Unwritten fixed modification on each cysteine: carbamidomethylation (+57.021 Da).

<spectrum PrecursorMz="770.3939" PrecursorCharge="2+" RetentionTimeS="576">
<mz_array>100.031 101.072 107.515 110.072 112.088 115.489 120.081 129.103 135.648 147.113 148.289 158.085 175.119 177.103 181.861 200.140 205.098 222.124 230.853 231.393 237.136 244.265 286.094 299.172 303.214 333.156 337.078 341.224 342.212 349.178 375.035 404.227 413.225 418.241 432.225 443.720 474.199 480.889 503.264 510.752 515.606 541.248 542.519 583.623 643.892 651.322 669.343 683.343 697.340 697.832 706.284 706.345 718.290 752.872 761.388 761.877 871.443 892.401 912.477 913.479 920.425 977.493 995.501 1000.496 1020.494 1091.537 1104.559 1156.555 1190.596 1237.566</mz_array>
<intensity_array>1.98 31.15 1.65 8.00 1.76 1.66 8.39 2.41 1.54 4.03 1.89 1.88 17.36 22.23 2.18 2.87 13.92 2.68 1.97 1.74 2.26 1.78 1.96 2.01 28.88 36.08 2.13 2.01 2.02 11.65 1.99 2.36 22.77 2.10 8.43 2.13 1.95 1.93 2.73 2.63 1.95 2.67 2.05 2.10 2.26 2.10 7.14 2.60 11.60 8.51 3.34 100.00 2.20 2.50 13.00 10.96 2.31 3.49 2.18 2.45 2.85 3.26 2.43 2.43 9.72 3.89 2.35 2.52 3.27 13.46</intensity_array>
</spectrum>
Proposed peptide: GFQVAPDRHNDRK
Estimated confidence: 0.99
Modifications: none | Chemical formula: C65H102N24O20 | Theoretical neutral mass: 1538.7702 Da | Error: +2.0 ppm | Share of listed intensity explained: 55% | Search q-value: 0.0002 | Observed mass: 1538.773 Da | Order not shown by the fragments: G1-F2, P6-D7, H9-N10
Assignments:
101.072 → Imm-Q
110.072 → Imm-H
112.088 → Imm-R-NH3
120.081 → Imm-F
129.103 → y1-H2O
147.113 → y1
177.103 → a2
205.098 → b2
299.172 → int. QVA
303.214 → y2
333.156 → b3
404.227 → a4
413.225 → y6++
418.241 → y3
432.225 → b4
503.264 → b5
510.752 → y8-NH3++
669.343 → y5
697.340 → b12++
761.388 → precursor-H2O++
761.877 → precursor-NH3++
871.443 → b8
1020.494 → y8-NH3
1091.537 → y9-NH3
1190.596 → y10-NH3
1237.566 → b11

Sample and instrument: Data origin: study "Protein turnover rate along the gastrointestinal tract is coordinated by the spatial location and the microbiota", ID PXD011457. Sample from Mus musculus. Proteins were cut into peptides with trypsin. Fragmentation by HCD.